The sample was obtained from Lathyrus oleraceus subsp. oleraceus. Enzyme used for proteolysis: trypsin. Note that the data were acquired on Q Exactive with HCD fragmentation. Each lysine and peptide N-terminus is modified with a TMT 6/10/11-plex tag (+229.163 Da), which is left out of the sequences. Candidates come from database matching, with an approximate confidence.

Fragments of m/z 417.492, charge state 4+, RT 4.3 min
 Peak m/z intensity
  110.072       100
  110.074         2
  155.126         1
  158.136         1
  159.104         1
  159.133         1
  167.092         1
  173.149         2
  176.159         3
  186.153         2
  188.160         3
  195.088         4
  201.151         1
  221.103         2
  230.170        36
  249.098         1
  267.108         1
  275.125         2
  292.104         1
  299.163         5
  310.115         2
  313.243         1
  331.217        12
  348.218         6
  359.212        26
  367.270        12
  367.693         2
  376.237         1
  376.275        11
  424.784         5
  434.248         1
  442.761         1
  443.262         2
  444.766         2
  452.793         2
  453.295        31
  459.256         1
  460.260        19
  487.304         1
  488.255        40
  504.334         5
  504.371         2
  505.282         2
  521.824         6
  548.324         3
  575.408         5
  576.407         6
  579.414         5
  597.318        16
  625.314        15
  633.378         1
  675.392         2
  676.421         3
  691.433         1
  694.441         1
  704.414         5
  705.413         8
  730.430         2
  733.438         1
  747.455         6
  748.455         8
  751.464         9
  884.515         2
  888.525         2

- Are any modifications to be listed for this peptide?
  No reportable modification.

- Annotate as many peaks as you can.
  110.072 = imm H | 488.255 = b2 | 230.170 = tag ion | 453.295 = y4++ | 359.212 = b1 | 460.260 = a2 | 597.318 = a3 | 625.314 = b3 | 367.270 = y2++ | 331.217 = a1 | 376.275 = y1 | 348.218 = y5+++ | 521.824 = y5++ | 424.784 = y3++ | 195.088 = int. HG | 310.115 = int. HGD | 275.125 = int. HH | 267.108 = int. EH | 167.092 = int. HG-CO | 249.098 = int. EH-H2O

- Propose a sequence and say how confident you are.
  EEHHGDKK (very high, 99%)

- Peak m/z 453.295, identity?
  Ion: y4++. m/z: 453.295. Corresponds to the last 4 residues (GDKK), charge 2+.

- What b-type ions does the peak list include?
  b1, b2 and b3.

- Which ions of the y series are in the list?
  y1, y2, y3, y4 and y5.

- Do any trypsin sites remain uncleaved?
  The enzyme failed to cut after K7, giving a count of 1.